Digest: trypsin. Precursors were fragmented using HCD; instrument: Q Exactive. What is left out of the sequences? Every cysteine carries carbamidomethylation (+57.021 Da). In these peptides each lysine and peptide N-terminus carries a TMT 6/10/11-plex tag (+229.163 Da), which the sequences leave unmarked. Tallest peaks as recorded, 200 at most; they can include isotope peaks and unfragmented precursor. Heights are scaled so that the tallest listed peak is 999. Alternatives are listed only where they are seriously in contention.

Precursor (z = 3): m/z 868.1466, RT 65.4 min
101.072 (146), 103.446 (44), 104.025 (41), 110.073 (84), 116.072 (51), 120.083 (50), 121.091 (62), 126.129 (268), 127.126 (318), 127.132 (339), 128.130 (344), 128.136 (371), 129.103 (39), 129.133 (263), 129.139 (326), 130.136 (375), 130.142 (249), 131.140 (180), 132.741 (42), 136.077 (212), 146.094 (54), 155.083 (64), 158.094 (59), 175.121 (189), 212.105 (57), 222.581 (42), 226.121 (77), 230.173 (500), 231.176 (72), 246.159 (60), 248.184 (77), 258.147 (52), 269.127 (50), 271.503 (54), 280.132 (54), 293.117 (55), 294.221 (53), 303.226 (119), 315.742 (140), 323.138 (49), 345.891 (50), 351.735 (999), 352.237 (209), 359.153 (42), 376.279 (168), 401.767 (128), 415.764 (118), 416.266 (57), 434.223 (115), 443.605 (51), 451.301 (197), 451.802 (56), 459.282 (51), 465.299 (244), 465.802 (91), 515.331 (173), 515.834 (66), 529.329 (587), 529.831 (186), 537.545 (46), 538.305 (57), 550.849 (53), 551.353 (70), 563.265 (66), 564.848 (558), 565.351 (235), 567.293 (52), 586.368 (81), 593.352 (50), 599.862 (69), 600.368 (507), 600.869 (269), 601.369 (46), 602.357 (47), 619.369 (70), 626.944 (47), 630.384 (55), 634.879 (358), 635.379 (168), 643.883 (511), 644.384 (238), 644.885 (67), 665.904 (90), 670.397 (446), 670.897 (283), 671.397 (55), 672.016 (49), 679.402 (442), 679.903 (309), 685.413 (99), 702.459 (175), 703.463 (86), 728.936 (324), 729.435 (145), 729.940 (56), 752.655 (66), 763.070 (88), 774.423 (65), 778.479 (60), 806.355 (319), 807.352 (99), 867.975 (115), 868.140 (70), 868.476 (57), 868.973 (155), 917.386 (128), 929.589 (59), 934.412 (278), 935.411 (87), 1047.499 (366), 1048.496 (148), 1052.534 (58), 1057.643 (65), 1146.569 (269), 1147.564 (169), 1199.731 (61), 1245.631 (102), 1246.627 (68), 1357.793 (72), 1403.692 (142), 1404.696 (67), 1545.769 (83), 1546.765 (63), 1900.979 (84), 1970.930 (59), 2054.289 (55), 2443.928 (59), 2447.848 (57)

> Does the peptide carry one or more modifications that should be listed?
Yes. On the peptide: deamidation on N2.

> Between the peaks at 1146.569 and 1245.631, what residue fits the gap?
For a gap of 99.062, the match is valine (V), with residue mass 99.068.

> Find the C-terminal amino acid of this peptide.
R = arginine.

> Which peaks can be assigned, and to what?
101.07 is immonium Q | 126.13 is reporter | 127.13 is reporter | 127.13 is reporter | 128.13 is reporter | 128.14 is reporter | 129.13 is reporter | 129.14 is reporter | 130.14 is reporter | 130.14 is reporter | 131.14 is reporter | 158.09 is y1-17 | 175.12 is y1 | 230.17 is cleaved tag | 231.18 is cleaved tag isotope | 258.15 is int. SAV | 294.22 is b1^2 | 351.74 is b2^2 | 352.24 is b2^2 isotope | 415.76 is b4^2 | 416.27 is b4^2 isotope | 434.22 is y3 | 465.30 is b5^2 | 465.80 is b5^2 isotope | 529.33 is b6^2 | 529.83 is b6^2 isotope | 563.27 is y4 | 564.85 is b7^2 | 565.35 is b7^2 isotope | 600.37 is b8^2 | 600.87 is b8^2 isotope | 601.37 is b8^2 2nd isotope | 634.88 is b9-18^2 | 635.38 is b9-18^2 isotope | 643.88 is b9^2 | 644.38 is b9^2 isotope | 644.89 is b9^2 2nd isotope | 670.40 is b10-18^2 | 670.90 is b10-18^2 isotope | 671.40 is b10-18^2 2nd isotope | 679.40 is b10^2 | 679.90 is b10^2 isotope | 702.46 is b2 | 703.46 is b2 isotope | 728.94 is b11^2 | 729.44 is b11^2 isotope | 729.94 is b11^2 2nd isotope | 778.48 is b12^2 | 806.36 is y7 | 807.35 is y7 isotope | 917.39 is y8-17 | 929.59 is b5 | 934.41 is y8 | 935.41 is y8 isotope | 1047.50 is y9 | 1048.50 is y9 isotope | 1057.64 is b6 | 1146.57 is y10 | 1147.56 is y10 isotope | 1199.73 is b8 | 1245.63 is y11 | 1246.63 is y11 isotope | 1357.79 is b10 | 1900.98 is y19

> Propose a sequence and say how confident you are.
KN(+0.98)GAVQAASAVVLQGGEEMQR
Probability: 0.99

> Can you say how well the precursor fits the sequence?
theoretical_mz=868.1390; error=+8.8 ppm.

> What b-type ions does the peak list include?
b1, b2, b4, b5, b6, b7, b8, b9, b10, b11 and b12.